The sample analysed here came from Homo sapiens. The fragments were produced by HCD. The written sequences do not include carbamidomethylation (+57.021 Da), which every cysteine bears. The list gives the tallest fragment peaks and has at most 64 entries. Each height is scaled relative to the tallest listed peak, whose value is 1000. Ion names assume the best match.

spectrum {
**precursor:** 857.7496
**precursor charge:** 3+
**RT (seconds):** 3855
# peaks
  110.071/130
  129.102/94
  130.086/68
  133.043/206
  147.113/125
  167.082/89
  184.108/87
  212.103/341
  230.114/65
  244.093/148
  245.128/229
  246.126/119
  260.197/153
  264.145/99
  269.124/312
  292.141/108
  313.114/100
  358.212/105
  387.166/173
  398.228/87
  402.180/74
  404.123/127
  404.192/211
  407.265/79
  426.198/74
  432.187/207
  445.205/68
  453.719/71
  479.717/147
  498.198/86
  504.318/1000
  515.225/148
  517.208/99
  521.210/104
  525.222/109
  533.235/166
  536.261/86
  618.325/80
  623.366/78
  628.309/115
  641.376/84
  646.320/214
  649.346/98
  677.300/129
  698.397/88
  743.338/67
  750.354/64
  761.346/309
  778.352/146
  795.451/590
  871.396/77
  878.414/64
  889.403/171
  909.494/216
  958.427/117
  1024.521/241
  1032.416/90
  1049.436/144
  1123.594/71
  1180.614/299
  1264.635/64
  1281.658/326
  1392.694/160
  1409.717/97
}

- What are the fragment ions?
  y1 at 147.11, y2 at 260.20, y3 at 407.27, y4 at 504.32, y5 at 641.38, y6 at 698.40, y7 at 795.45, y7 2+ at 398.23, y8 at 909.49, y9 at 1024.52, y10 at 1123.59, y11 at 1180.61, y12 at 1281.66, y13 at 1409.72, b2 at 212.10, b3 at 269.12, b4 at 432.19, b5 at 533.24, b6 at 646.32, b7 at 761.35, b8 at 889.40, b9 at 1049.44, y1-H2O at 129.10, y1-NH3 at 130.09, y12-NH3 at 1264.64, y13-NH3 at 1392.69, b5-H2O at 515.23, b6-H2O at 628.31, b7-H2O at 743.34, b8-H2O at 871.40, b9-NH3 at 1032.42, a2 at 184.11, a4 at 404.19, a6 at 618.33, internal QT at 230.11, internal DQ at 244.09, internal PF at 245.13, internal PGH at 292.14, internal PFI at 358.21, internal QCI at 402.18, internal DQC at 404.12, internal VDNP at 426.20, internal LDQC at 517.21, internal PGHPF at 536.26, internal PGHPFI at 649.35, imm. H at 110.07, imm. C(cam) at 133.04

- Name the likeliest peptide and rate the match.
  PNGYTLDQCIQTGVDNPGHPFIK (prob. 0.99)